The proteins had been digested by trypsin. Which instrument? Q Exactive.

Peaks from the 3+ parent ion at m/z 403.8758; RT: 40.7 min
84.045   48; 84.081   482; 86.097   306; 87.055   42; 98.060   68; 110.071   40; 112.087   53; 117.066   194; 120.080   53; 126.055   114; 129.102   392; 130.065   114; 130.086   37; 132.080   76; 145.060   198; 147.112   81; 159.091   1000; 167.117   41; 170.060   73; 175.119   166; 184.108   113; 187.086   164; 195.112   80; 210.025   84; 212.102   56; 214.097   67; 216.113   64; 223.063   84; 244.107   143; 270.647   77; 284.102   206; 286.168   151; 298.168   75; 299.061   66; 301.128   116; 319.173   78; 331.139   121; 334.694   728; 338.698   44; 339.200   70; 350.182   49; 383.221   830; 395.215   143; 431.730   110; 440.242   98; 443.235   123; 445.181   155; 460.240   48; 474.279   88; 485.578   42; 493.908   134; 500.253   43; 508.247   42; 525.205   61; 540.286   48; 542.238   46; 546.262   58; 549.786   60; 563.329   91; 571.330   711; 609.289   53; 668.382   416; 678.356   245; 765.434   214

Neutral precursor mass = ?
It comes to 1208.606 Da, via (m/z − 1.00728) × 3.

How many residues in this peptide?
11 residues long.

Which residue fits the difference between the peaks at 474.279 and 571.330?
The step is 97.051; proline (P) has residue mass 97.053 and matches it.

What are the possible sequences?
- SGWNPPPGNRK	0.99

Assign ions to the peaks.
imm W	159.091
y(7)^2	383.221
y(6)^2	334.694
y(5)	571.330
imm K-NH3	84.081
y(6)	668.382
y(1)-H2O	129.102
y(7)	765.434
b(2)	145.060
a(2)	117.066
b(4)	445.181
y(5)^2	286.168
internal GW	244.107
b(3)	331.139
internal WN	301.128
internal NP-CO	184.108
y(8)-NH3^2	431.730
y(8)^2	440.242
y(4)	474.279
y(1)	147.112
internal PP	195.112
internal GW-CO	216.113
b(5)-NH3	525.205
internal NP	212.102
imm R-NH3	112.087
b(5)	542.238
imm N	87.055
internal PP-CO	167.117
y(1)-NH3	130.086

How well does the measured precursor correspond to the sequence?
Since the calculated m/z is 403.8756, the error works out to +0.4 ppm.

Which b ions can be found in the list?
b2, b3, b4 and b5.